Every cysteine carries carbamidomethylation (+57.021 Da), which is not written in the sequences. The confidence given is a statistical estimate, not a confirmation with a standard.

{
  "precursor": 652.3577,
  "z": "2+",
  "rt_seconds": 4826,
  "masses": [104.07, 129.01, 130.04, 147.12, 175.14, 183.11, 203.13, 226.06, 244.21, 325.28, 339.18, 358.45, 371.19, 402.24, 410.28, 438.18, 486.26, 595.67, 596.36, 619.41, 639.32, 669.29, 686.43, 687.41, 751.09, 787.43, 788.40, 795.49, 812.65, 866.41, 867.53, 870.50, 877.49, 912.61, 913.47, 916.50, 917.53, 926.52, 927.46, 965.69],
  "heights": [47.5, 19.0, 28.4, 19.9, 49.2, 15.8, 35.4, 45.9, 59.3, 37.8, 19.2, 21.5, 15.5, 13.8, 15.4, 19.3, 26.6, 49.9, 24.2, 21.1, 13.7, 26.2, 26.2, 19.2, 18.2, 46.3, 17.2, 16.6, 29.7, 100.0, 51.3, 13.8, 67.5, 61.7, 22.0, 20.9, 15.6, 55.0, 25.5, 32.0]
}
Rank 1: IPQVPLCVSYK
Confidence: 0.90
Modifications: only the fixed ones
Calculated monoisotopic mass: 1302.7006 Da
Error: +0.2 ppm
Intensity explained: 30%
Taxon: Homo sapiens
Observed mass: 1302.701 Da
Interpreted peaks:
y(1)-18: 129.01
y(1)-17: 130.04
y(1): 147.12
a(2): 183.11
b(3): 339.18
a(4): 410.28
b(4): 438.18
y(10)(2+): 595.67
y(5)-17: 639.32
y(7): 866.41
y(7) iso1: 867.53
y(8): 965.69

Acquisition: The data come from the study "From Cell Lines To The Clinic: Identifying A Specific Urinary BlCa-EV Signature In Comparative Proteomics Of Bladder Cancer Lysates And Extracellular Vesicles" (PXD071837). The specimen is from Homo sapiens. Protein cleavage by trypsin. The peptide ions were fragmented by HCD; the mass spectrometer was Orbitrap Eclipse. Low-resolution MS/MS; allow 0.5 m/z on fragment masses.